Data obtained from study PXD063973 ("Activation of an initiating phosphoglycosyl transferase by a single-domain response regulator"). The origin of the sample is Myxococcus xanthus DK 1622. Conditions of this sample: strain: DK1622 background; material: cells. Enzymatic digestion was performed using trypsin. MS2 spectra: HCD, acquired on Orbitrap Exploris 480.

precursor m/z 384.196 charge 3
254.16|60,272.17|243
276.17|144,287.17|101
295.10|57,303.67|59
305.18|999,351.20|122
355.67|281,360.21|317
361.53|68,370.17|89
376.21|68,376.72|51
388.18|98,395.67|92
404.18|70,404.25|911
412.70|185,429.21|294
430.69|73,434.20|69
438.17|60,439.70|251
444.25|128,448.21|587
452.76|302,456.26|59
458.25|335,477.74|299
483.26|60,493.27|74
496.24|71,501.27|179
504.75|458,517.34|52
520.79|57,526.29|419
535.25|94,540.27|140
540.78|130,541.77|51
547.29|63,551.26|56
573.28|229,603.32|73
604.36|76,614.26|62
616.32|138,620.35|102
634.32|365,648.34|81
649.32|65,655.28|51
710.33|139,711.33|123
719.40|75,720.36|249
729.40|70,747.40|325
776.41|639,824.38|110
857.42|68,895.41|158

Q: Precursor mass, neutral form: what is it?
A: Using (m/z − 1.00728) × 3, the mass is 1149.566 Da.

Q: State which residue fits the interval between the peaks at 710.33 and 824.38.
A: The gap equals 114.05 and corresponds to asparagine (N), which has a residue mass of 114.04.

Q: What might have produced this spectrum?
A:
1. AAIANHDWPR (99%)

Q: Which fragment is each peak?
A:
254.16 y2-H2O
272.17 y2
355.67 y5++
404.18 y6-NH3++
412.70 y6++
438.17 int. ANHD
439.70 y7-NH3++
448.21 y7++
458.25 y3
496.24 y8-NH3++
504.75 y8++
540.27 y9++
573.28 y4
710.33 y5
824.38 y6
895.41 y7
Probably co-isolated: VFKGDSLVASK/3 at m/z 384.22, with y3 305.18, y4 404.25, y5 517.34, b6 634.32, b7 747.40, y8 776.41